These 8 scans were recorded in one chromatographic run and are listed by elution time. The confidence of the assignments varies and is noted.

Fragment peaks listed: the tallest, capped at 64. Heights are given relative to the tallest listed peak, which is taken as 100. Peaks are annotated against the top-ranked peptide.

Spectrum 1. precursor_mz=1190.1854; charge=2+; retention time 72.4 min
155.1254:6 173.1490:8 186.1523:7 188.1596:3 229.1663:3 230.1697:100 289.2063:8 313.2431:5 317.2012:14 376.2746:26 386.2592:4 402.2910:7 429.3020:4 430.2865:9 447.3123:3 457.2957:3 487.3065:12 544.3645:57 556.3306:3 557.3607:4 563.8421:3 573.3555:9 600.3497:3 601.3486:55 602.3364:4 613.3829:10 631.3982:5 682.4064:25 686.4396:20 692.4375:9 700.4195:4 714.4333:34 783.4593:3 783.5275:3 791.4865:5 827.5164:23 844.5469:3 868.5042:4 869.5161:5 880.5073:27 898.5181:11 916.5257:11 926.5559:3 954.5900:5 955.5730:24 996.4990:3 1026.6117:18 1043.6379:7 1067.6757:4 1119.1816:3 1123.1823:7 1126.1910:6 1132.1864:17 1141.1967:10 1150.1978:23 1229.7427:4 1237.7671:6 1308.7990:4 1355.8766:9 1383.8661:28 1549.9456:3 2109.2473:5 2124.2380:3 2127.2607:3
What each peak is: 376.2746 -> y1+, 447.3123 -> y2+, 544.3645 -> y3+, 631.3982 -> y4+, 996.4990 -> y7+, 317.2012 -> b1+, 430.2865 -> b2+, 487.3065 -> b3+, 601.3486 -> b4+, 714.4333 -> b5+, 827.5164 -> b6+, 955.5730 -> b7+, 1026.6117 -> b8+, 1383.8661 -> b9+, 692.4375 -> b9++, 791.4865 -> b11++, 429.3020 -> y2-H2O+, 613.3829 -> y4-H2O+, 700.4195 -> y5-H3PO4+, 898.5181 -> y7-H3PO4+, 926.5559 -> y14-H3PO4++, 869.5161 -> b13-H3PO4++, 289.2063 -> a1+, 402.2910 -> a2+, 573.3555 -> a4+, 686.4396 -> a5+, 1355.8766 -> a9+, 1141.1967 -> p-H3PO4++, 557.3607 -> int QAK(+229.16), 230.1697 -> whole tag
Peptide: (+229.16)-SLGNILQAK(+229.16)PTS(+79.97)SPAK(+229.16)
Confidence: low, 50%
Other candidates: (+229.16)-SLGNILQAK(+229.16)PTSS(+79.97)PAK(+229.16) (low, 45%)
These differ only in where the modification sits.
Measured neutral mass: 2378.356 Da

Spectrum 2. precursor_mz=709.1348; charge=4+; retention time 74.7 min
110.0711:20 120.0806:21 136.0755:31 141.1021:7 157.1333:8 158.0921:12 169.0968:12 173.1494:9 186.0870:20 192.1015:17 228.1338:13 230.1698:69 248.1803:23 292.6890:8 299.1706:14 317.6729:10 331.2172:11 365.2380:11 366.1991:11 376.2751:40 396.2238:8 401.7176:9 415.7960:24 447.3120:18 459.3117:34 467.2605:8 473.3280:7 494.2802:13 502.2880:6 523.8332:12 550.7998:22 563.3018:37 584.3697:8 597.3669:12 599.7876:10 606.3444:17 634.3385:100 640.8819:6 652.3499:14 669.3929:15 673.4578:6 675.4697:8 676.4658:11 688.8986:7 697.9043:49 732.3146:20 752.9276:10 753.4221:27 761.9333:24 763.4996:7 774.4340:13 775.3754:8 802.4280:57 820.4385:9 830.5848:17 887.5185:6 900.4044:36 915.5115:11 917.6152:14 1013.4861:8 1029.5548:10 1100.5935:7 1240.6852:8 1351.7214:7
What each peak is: 376.2751 -> y1+, 830.5848 -> y3+, 415.7960 -> y3++, 917.6152 -> y4+, 459.3117 -> y4++, 523.8332 -> y5++, 597.3669 -> y6++, 640.8819 -> y7++, 669.3929 -> y8++, 697.9043 -> y9++, 761.9333 -> y10++, 331.2172 -> b1+, 494.2802 -> b2+, 732.3146 -> b4+, 900.4044 -> b6+, 1013.4861 -> b7+, 688.8986 -> y9-H2O++, 752.9276 -> y10-H2O++, 753.4221 -> y10-NH3++, 563.3018 -> b3-H3PO4+, 634.3385 -> b4-H3PO4+, 802.4280 -> b6-H3PO4+, 915.5115 -> b7-H3PO4+, 1029.5548 -> b8-H3PO4+, 1100.5935 -> b9-H3PO4+, 141.1021 -> int AP-CO, 158.0921 -> int NA-CO, 169.0968 -> int AP, 186.0870 -> int NA, 228.1338 -> int IN, 299.1706 -> int AIN, 396.2238 -> int PAIN, 467.2605 -> int PAINA, 120.0806 -> Imm-F, 136.0755 -> Imm-Y, 230.1698 -> whole tag
Peptide: (+229.16)-TYS(+79.97)APAINAIQGGSFESPK(+229.16)K(+229.16)
Confidence: high, 99%
Other candidates: -
Modifications: a TMT 6/10/11-plex tag on the N-terminus, phosphorylation on S3, a TMT 6/10/11-plex tag on K19 and a TMT 6/10/11-plex tag on K20 | Measured neutral mass: 2832.510 Da

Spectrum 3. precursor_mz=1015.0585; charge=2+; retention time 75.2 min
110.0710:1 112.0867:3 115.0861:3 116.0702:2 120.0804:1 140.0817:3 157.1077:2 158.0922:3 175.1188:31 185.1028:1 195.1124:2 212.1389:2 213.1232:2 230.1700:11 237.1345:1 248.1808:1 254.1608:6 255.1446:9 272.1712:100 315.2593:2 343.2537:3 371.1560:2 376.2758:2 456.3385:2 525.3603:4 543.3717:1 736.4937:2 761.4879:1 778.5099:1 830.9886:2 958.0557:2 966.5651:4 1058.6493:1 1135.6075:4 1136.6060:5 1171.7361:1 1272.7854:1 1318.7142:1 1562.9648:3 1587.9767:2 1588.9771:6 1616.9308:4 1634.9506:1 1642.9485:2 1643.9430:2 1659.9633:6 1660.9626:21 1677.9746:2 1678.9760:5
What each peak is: 175.1188 -> y1+, 272.1712 -> y2+, 343.2537 -> b1+, 456.3385 -> b2+, 157.1077 -> y1-H2O+, 158.0922 -> y1-NH3+, 254.1608 -> y2-H2O+, 255.1446 -> y2-NH3+, 1135.6075 -> y11-H2O+, 1136.6060 -> y11-NH3+, 525.3603 -> b3-H3PO4+, 778.5099 -> b5-H3PO4+, 1659.9633 -> b14-H3PO4+, 315.2593 -> a1+, 371.1560 -> int PTGD, 112.0867 -> Imm-R-NH3, 230.1700 -> whole tag
Peptide: (+229.16)-LLS(+79.97)PRPSLLTPTGDPR
Confidence: low, 40%
Other candidates: (+229.16)-LLSPRPSLLT(+79.97)PTGDPR (very low, 30%); (+229.16)-LLSPRPS(+79.97)LLTPTGDPR (very low, 10%); (+229.16)-LLSPRPSLLTPT(+79.97)GDPR (very low, 10%)
These differ only in where the modification sits.
Measured neutral mass: 2028.102 Da

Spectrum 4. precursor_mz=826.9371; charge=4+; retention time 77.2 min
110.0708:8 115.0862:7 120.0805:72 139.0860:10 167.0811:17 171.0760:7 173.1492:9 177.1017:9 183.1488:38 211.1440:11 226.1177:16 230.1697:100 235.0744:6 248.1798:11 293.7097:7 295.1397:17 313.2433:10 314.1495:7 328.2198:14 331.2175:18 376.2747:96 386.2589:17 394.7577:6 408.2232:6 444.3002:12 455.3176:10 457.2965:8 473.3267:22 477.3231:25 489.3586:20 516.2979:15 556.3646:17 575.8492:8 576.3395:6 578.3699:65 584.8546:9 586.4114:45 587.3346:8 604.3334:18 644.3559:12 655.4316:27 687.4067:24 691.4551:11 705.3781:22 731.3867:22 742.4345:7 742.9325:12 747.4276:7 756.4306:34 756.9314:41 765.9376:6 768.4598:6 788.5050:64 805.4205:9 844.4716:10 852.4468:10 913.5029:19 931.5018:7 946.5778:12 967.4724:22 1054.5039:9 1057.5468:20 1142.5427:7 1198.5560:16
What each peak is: 376.2747 -> y1+, 477.3231 -> y2+, 578.3699 -> y3+, 691.4551 -> y4+, 788.5050 -> y5+, 394.7577 -> y5++, 946.5778 -> y7+, 331.2175 -> b1+, 516.2979 -> b3+, 587.3346 -> b4+, 644.3559 -> b5+, 731.3867 -> b6+, 844.4716 -> b7+, 931.5018 -> b8+, 805.4205 -> b12++, 1057.5468 -> b10-H3PO4+, 756.4306 -> b12-H3PO4++, 183.1488 -> int PI-CO, 211.1440 -> int PI, 226.1177 -> int PQ, 455.3176 -> int PK(+229.16), 120.0805 -> Imm-F, 230.1697 -> whole tag, 756.9314 -> b12-H3PO4++ 13C
Peptide: (+229.16)-TGQAGSLSGS(+79.97)PK(+229.16)PFS(+79.97)PQLSAPITTK(+229.16)
Confidence: fairly high, 95%
Other candidates: -
Modifications: a TMT 6/10/11-plex tag on the N-terminus, phosphorylation on S10, a TMT 6/10/11-plex tag on K12, phosphorylation on S15 and a TMT 6/10/11-plex tag on K25 | Measured neutral mass: 3303.719 Da

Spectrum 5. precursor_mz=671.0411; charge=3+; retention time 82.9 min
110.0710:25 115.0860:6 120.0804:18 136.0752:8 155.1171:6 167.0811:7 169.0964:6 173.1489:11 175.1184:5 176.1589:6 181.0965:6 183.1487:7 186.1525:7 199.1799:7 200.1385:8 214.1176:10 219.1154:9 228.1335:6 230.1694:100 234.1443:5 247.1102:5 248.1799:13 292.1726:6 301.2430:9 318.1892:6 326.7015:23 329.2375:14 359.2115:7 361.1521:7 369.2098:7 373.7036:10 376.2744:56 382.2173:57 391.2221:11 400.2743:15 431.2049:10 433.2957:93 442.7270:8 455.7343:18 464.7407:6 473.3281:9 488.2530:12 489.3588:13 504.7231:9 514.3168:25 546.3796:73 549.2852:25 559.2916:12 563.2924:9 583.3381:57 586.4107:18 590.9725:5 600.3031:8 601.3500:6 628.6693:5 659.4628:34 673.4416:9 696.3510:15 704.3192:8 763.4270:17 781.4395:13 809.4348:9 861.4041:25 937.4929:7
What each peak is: 376.2744 -> y1+, 433.2957 -> y2+, 546.3796 -> y3+, 659.4628 -> y4+, 329.2375 -> b1+, 400.2743 -> b2+, 514.3168 -> b3+, 583.3381 -> b4-H3PO4+, 781.4395 -> b6-H3PO4+, 861.4041 -> b6-H2O+, 301.2430 -> a1+, 361.1521 -> int M(+15.99)VN, 230.1694 -> whole tag
Peptide: (+229.16)-VANS(+79.97)PTM(+15.99)VNLLLGK(+229.16)
Confidence: high, 98%
Other candidates: -
Modifications: a TMT 6/10/11-plex tag on the N-terminus, phosphorylation on S4, oxidation on M7 and a TMT 6/10/11-plex tag on K14 | Measured neutral mass: 2010.101 Da

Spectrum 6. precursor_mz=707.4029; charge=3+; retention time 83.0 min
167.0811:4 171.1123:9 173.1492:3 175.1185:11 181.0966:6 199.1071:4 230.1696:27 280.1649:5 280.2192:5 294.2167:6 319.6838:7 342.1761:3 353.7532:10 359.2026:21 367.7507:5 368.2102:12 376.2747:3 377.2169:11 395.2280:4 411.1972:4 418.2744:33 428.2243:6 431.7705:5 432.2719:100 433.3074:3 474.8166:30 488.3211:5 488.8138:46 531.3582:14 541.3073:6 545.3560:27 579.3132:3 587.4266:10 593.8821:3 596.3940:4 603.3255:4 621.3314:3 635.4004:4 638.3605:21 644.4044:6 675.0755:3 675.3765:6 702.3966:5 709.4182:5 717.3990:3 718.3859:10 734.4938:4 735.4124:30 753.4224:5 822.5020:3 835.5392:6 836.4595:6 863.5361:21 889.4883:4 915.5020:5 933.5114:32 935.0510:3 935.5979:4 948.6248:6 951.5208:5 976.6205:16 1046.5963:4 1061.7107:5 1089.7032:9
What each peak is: 175.1185 -> y1+, 359.2026 -> y3+, 587.4266 -> b1+, 294.2167 -> b1++, 734.4938 -> b2+, 367.7507 -> b2++, 863.5361 -> b3+, 432.2719 -> b3++, 976.6205 -> b4+, 488.8138 -> b4++, 1089.7032 -> b5+, 545.3560 -> b5++, 593.8821 -> b6++, 644.4044 -> b7++, 342.1761 -> y3-NH3+, 428.2243 -> y4-H3PO4+, 541.3073 -> y5-H3PO4+, 638.3605 -> y6-H3PO4+, 319.6838 -> y6-H3PO4++, 735.4124 -> y7-H3PO4+, 368.2102 -> y7-H3PO4++, 836.4595 -> y8-H3PO4+, 933.5114 -> y9-H3PO4+, 1046.5963 -> y10-H3PO4+, 635.4004 -> b7-H2O++, 835.5392 -> a3+, 948.6248 -> a4+, 1061.7107 -> a5+, 171.1123 -> int PT-CO, 181.0966 -> int PT-H2O, 199.1071 -> int PT, 230.1696 -> whole tag
Peptide: (+229.16)-K(+229.16)FELLPTPPLS(+79.97)PSR
Confidence: high, 99%
Other candidates: -
Modifications: a TMT 6/10/11-plex tag on the N-terminus, a TMT 6/10/11-plex tag on K1 and phosphorylation on S11 | Measured neutral mass: 2119.187 Da

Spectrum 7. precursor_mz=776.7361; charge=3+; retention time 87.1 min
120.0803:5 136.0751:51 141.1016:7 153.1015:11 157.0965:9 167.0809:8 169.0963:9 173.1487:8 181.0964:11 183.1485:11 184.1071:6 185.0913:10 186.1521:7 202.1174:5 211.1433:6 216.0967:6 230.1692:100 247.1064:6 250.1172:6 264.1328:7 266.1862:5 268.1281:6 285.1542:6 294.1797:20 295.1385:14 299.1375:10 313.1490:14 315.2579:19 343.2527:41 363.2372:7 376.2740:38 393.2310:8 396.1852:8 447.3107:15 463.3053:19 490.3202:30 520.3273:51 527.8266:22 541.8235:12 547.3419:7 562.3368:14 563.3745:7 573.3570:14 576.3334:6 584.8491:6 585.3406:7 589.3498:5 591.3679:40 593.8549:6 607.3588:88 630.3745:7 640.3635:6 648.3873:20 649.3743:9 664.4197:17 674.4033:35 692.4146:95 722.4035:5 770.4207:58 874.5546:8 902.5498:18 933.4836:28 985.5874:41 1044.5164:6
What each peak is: 376.2740 -> y1+, 463.3053 -> y2+, 520.3273 -> y3+, 607.3588 -> y4+, 770.4207 -> y5+, 933.4836 -> y6+, 343.2527 -> b1+, 490.3202 -> b2+, 591.3679 -> b3+, 692.4146 -> b4+, 902.5498 -> b6+, 589.3498 -> y4-H2O+, 1044.5164 -> y7-NH3+, 573.3570 -> b3-H2O+, 674.4033 -> b4-H2O+, 985.5874 -> b7-H3PO4+, 315.2579 -> a1+, 563.3745 -> a3+, 664.4197 -> a4+, 874.5546 -> a6+, 157.0965 -> int PS-CO, 167.0809 -> int PS-H2O, 183.1485 -> int PL-CO, 185.0913 -> int PS, 211.1433 -> int PL, 216.0967 -> int SQ, 295.1385 -> int PSQ-H2O, 313.1490 -> int PSQ, 120.0803 -> Imm-F, 136.0751 -> Imm-Y, 230.1692 -> whole tag
Peptide: (+229.16)-IFTTPLT(+79.97)PSQYYSGSK(+229.16)
Confidence: high, 98%
Other candidates: -
Modifications: a TMT 6/10/11-plex tag on the N-terminus, phosphorylation on T7 and a TMT 6/10/11-plex tag on K16 | Measured neutral mass: 2327.186 Da

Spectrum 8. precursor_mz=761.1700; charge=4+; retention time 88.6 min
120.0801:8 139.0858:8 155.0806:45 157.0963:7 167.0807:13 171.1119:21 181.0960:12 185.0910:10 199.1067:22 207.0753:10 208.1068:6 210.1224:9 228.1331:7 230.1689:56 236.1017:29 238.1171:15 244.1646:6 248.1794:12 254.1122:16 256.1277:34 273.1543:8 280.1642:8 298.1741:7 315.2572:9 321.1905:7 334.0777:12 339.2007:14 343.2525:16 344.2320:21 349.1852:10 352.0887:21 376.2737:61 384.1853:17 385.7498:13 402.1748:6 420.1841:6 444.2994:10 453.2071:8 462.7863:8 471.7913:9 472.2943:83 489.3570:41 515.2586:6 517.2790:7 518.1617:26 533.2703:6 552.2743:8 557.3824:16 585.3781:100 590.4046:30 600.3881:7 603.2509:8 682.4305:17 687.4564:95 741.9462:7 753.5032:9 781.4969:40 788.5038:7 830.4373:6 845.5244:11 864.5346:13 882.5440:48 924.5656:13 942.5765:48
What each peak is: 376.2737 -> y1+, 489.3570 -> y2+, 590.4046 -> y3+, 687.4564 -> y4+, 344.2320 -> y4++, 788.5038 -> y5+, 845.5244 -> y6+, 942.5765 -> y7+, 471.7913 -> y7++, 343.2525 -> b1+, 472.2943 -> b2+, 585.3781 -> b3+, 682.4305 -> b4+, 781.4969 -> b5+, 882.5440 -> b6+, 385.7498 -> y5-H2O++, 924.5656 -> y7-H2O+, 462.7863 -> y7-H2O++, 864.5346 -> b6-H2O+, 315.2572 -> a1+, 444.2994 -> a2+, 557.3824 -> a3+, 753.5032 -> a5+, 155.0806 -> int PG, 157.0963 -> int PS-CO, 167.0807 -> int PS-H2O, 171.1119 -> int TP-CO, 181.0960 -> int TP-H2O, 185.0910 -> int PS, 199.1067 -> int TP, 238.1171 -> int PTG-H2O, 256.1277 -> int PTG, 280.1642 -> int PVT-H2O, 298.1741 -> int PVT, 334.0777 -> int PSS(+79.97)-H2O, 352.0887 -> int PSS(+79.97), 384.1853 -> int PTGQ, 230.1689 -> whole tag
Peptide: (+229.16)-IEIPVTPTGQSVPSS(+79.97)PSIPGTPTLK(+229.16)
Confidence: low, 40%
Other candidates: (+229.16)-IEIPVTPT(+79.97)GQSVPSSPSIPGTPTLK(+229.16) (very low, 15%); (+229.16)-IEIPVTPTGQS(+79.97)VPSSPSIPGTPTLK(+229.16) (very low, 15%); (+229.16)-IEIPVTPTGQSVPSSPS(+79.97)IPGTPTLK(+229.16) (very low, 10%); something unlisted (very low, 20%)
These differ only in where the modification sits.
Measured neutral mass: 3040.651 Da

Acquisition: The sample was obtained from Homo sapiens. The study asks how pancreatic cancer cells adapt to pharmacologic inhibition of the amino acid transporter LAT1. MIA PaCa-2 cells were treated with the LAT1 inhibitor JPH203, and a second experiment combined it with the AKT inhibitor MK-2206. Each experiment is one TMT-multiplexed set: the phosphoproteomics set was enriched by IMAC and run as several fractions, and the combination set was run as two runs. Digestion was done with trypsin. Instrument: Q Exactive.